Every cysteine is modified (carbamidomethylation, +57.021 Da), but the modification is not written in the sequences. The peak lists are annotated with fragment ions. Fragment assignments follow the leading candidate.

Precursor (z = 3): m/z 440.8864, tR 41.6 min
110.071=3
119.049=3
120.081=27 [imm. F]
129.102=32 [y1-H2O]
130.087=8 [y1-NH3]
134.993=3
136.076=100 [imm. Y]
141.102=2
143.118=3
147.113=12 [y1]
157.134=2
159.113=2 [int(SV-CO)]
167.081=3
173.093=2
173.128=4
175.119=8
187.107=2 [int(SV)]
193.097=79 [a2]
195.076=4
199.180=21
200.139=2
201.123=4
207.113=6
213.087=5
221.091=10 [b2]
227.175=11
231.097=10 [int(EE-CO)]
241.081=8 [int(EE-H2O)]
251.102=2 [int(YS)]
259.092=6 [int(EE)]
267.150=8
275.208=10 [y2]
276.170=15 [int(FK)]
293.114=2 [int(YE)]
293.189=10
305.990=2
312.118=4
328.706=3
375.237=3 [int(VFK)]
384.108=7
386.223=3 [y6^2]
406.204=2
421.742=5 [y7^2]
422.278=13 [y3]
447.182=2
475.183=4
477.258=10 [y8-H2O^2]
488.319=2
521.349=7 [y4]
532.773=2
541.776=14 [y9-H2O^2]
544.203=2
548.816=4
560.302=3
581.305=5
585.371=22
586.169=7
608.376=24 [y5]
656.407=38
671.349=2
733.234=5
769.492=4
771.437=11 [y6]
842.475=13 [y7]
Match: GYEEAYSVFKK
Match probability: 0.99
PTMs: none | Formula: C62H89N13O19 | Mass error: -1.8 ppm | Bond coverage: 8 of 10 | Source protein: Platelet-activating factor acetylhydrolase IB subunit beta (PAFAH1B1, P43034) | Protein positions: 23-33 | Organism: Homo sapiens

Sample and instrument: Taxonomy: Homo sapiens. Acquired with HCD fragmentation.